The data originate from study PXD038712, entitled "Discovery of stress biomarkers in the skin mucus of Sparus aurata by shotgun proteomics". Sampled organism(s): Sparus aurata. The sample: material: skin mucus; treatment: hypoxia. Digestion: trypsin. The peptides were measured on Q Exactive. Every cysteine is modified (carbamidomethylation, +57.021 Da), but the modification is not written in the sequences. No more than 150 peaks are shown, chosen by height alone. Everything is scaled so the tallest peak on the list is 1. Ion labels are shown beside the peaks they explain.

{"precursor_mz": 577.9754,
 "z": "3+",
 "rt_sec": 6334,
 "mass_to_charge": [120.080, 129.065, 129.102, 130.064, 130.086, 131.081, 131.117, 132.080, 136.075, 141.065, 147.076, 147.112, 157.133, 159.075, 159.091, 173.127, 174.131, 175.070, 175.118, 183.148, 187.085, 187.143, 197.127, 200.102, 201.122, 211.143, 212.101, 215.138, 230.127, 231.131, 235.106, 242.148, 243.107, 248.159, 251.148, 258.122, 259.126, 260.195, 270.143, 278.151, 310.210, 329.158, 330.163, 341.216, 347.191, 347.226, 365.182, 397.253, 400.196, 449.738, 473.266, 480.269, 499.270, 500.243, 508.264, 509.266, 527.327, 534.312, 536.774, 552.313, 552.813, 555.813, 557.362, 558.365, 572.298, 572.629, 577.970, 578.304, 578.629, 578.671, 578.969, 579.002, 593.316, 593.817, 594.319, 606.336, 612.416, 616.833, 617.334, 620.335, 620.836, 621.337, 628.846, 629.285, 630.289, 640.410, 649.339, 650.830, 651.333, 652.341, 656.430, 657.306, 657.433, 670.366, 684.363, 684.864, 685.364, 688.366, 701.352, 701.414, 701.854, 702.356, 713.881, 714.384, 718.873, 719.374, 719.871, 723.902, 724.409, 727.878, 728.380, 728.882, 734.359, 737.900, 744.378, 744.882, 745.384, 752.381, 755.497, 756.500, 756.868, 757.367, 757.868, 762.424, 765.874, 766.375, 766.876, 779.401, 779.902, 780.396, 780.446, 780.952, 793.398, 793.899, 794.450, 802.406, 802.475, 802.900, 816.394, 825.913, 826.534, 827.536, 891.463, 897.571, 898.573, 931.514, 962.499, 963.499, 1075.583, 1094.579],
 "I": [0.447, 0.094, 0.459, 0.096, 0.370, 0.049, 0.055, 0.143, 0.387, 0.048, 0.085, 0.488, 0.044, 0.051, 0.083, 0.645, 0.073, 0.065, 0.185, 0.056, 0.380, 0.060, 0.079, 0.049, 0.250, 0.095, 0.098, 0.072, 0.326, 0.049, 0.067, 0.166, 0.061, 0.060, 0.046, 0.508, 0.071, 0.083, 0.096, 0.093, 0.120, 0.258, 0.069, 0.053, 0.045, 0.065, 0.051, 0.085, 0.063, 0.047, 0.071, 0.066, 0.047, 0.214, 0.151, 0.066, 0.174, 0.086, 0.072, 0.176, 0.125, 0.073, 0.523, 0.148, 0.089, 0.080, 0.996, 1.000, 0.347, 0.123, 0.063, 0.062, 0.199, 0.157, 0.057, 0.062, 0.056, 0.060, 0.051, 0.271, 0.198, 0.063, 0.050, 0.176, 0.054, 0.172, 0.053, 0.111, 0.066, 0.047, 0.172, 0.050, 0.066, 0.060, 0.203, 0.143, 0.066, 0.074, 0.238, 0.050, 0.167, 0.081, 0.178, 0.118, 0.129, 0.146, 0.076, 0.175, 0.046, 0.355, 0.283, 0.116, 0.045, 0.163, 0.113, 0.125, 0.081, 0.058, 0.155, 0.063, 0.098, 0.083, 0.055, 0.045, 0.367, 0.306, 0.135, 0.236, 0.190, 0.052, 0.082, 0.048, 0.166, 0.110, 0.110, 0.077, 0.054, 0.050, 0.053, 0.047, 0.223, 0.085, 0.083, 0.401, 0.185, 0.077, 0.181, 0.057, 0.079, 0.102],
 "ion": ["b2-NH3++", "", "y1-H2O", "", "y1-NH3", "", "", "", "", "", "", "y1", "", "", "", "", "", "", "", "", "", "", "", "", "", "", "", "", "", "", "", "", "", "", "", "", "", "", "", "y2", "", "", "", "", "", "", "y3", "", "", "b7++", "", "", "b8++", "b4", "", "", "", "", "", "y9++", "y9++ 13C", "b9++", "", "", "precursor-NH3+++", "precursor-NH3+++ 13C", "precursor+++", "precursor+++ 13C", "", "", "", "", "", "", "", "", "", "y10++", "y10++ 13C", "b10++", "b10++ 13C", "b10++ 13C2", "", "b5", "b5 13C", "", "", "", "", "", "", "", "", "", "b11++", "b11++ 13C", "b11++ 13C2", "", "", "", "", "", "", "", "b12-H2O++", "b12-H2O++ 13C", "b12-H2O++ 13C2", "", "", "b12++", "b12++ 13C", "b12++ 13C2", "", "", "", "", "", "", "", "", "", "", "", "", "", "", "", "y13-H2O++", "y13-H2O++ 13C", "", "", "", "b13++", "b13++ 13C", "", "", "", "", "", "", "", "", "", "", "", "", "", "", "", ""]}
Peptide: RVEDELRVLEQSMK - very strong, 99%
Mods: none; Chemical formula: C72H126N22O25S; Bond coverage: 9 of 13; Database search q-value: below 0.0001; Protein match: Tropomyosin 1 (TPM1, A0A671XT35); Neutral mass: 1730.904 Da